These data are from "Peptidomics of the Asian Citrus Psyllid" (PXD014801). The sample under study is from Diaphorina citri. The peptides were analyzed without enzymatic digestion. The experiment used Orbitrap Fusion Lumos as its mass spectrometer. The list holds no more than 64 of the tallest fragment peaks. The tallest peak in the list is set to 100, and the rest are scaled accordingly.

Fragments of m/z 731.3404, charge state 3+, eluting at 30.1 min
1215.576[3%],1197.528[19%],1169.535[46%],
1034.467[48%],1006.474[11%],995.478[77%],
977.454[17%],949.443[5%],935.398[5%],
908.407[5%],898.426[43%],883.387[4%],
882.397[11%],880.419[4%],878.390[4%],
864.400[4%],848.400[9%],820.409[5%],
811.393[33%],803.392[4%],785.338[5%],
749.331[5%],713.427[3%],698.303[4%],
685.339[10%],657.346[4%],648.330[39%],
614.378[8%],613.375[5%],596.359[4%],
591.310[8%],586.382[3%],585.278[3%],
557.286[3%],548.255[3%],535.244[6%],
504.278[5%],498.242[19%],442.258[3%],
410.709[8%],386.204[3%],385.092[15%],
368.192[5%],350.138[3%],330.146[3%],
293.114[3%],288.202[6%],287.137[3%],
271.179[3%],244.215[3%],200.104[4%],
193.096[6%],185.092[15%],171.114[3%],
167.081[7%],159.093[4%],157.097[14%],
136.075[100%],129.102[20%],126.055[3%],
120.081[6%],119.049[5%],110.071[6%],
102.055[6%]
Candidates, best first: {"VWRDGAYEGYPSYGSSERL": "99%"}
Modified residues: none | Formula: C98H138N26O32 | Monoisotopic mass: 2190.9970 Da | Intensity explained: 75% | Bond coverage: 13 of 18 | From protein: Uncharacterized protein LOC103523241 (LOC103523241, A0A1S3DSU7) | Residues: 149-167 | Protein's organism: Diaphorina citri | Order taken from the database: V1-R3, G5-A6, S16-E17, R18-L19
What each peak is: 136.075 -> Y immonium | 995.478 -> y9 | 1034.467 -> b9 | 1169.535 -> a10 | 898.426 -> y8 | 648.330 -> y6 | 811.393 -> y7 | 498.242 -> y9²⁺ | 1197.528 -> b10 | 977.454 -> b8 | 185.092 -> PS internal | 157.097 -> PS-CO internal | 1006.474 -> a9 | 685.339 -> b6 | 848.400 -> b7 | 591.310 -> y5 | 167.081 -> PS-H2O internal | 102.055 -> E immonium | 288.202 -> y2 | 504.278 -> y4 | 820.409 -> a7 | 657.346 -> a6 | 880.419 -> y8-H2O | 159.093 -> W immonium | 1215.576 -> y11 | 271.179 -> y2-NH3 | 293.114 -> YE internal | 442.258 -> b3 | 557.286 -> b4